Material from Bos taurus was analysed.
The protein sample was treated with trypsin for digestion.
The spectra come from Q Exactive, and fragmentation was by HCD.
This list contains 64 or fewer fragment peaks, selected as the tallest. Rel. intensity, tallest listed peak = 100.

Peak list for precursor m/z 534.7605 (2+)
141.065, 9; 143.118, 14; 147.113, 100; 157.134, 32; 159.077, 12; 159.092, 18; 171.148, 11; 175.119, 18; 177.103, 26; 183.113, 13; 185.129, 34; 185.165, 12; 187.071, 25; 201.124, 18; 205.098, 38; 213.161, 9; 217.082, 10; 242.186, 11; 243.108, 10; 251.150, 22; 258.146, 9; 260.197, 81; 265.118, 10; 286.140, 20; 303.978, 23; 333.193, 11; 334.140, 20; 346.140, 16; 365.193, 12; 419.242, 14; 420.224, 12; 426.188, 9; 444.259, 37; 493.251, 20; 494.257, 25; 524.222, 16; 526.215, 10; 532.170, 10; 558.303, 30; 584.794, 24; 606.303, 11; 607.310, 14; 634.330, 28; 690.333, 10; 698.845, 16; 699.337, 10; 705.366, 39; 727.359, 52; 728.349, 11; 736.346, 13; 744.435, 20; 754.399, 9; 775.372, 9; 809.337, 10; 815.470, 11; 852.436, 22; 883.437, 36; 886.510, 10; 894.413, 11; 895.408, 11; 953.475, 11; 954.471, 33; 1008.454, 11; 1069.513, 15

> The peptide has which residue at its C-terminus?
The residue is arginine (R).

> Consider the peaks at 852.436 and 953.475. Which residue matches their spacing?
Gap: 101.039 | Match: threonine (T) | Residue mass: 101.048

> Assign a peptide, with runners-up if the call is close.
- DTFFNPATR, very high, 99%

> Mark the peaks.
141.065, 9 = ?; 143.118, 14 = ?; 147.113, 100 = ?; 157.134, 32 = ?; 159.077, 12 = ?; 159.092, 18 = ?; 171.148, 11 = ?; 175.119, 18 = y1+; 177.103, 26 = ?; 183.113, 13 = ?; 185.129, 34 = ?; 185.165, 12 = ?; 187.071, 25 = ?; 201.124, 18 = ?; 205.098, 38 = ?; 213.161, 9 = ?; 217.082, 10 = b2+; 242.186, 11 = ?; 243.108, 10 = ?; 251.150, 22 = ?; 258.146, 9 = ?; 260.197, 81 = ?; 265.118, 10 = ?; 286.140, 20 = ?; 303.978, 23 = ?; 333.193, 11 = ?; 334.140, 20 = ?; 346.140, 16 = b3-H2O+; 365.193, 12 = ?; 419.242, 14 = ?; 420.224, 12 = ?; 426.188, 9 = ?; 444.259, 37 = y4+; 493.251, 20 = ?; 494.257, 25 = ?; 524.222, 16 = ?; 526.215, 10 = ?; 532.170, 10 = ?; 558.303, 30 = y5+; 584.794, 24 = ?; 606.303, 11 = ?; 607.310, 14 = ?; 634.330, 28 = ?; 690.333, 10 = ?; 698.845, 16 = ?; 699.337, 10 = ?; 705.366, 39 = y6+; 727.359, 52 = ?; 728.349, 11 = ?; 736.346, 13 = ?; 744.435, 20 = ?; 754.399, 9 = ?; 775.372, 9 = ?; 809.337, 10 = ?; 815.470, 11 = ?; 852.436, 22 = y7+; 883.437, 36 = ?; 886.510, 10 = ?; 894.413, 11 = b8+; 895.408, 11 = ?; 953.475, 11 = y8+; 954.471, 33 = ?; 1008.454, 11 = ?; 1069.513, 15 = ?

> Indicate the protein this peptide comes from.
Anoctamin (ANO6, A0AAA9TAV4), residues 221 to 229.

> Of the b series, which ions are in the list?
b2 and b8.